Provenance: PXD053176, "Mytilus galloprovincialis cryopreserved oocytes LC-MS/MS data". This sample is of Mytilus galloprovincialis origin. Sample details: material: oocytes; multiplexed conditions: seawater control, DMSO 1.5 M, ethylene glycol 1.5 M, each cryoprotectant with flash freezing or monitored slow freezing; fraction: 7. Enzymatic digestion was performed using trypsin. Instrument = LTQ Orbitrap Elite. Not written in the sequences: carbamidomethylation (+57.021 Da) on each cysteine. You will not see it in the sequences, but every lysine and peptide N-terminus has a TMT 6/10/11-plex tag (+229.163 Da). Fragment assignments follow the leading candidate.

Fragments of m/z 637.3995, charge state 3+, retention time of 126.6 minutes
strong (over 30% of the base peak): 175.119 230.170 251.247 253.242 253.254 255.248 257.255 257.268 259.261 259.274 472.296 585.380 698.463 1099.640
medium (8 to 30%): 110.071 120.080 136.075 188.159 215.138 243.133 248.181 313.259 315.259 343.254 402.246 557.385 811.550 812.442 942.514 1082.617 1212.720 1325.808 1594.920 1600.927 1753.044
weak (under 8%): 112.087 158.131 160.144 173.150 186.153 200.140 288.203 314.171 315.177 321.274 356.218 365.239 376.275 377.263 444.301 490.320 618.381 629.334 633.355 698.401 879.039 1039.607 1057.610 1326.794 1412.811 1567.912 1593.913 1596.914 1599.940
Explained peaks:
112.087,Imm-R-17
120.080,Imm-F
136.075,Imm-Y
175.119,y1
230.170,intact tag
288.203,y2
585.380,y5
698.463,y6
811.550,y7
1099.640,b7
1212.720,b8
1325.808,b9
Top candidate: FVLLFSYIIPISLR
Confidence: fair, 80%
Neutral mass: 1909.177 Da